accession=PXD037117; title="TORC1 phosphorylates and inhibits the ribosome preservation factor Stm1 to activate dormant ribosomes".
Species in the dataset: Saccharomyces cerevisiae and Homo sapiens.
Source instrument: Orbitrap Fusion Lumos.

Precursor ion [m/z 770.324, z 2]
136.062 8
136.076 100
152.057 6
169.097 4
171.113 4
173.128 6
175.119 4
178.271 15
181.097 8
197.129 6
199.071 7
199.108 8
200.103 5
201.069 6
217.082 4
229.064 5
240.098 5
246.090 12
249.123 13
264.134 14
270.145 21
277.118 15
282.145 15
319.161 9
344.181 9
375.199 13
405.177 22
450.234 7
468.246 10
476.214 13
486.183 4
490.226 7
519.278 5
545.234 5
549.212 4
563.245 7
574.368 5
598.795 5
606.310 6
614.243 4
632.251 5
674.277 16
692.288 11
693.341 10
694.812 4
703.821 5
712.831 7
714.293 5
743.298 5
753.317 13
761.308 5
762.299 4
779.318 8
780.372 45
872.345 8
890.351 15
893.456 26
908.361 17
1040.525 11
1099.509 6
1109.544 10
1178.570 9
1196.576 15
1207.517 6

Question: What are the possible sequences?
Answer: MNSS(ph)FLSSSSIGDK
Confidence: 90%
Next best: MNS(ph)SFLSSSSIGDK (prob. 10%)
Same sequence; the site is what is uncertain.

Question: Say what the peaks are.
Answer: {"229.06": "b2-NH3", "246.09": "b2", "319.16": "y3", "519.28": "y5", "549.21": "b5-H3PO4", "598.80": "y12-H3PO4++", "606.31": "y6", "693.34": "y7", "780.37": "y8", "893.46": "y9", "1040.53": "y10", "1109.54": "y11-H3PO4", "1196.58": "y12-H3PO4", "1207.52": "y11"}

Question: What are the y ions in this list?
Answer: y3, y5, y6, y7, y8, y9, y10 and y11.

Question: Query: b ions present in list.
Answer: b2.

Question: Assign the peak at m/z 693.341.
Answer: The ion y7 gives the peak at m/z 693.341; it corresponds to the last 7 residues (SSSIGDK), charge 1+.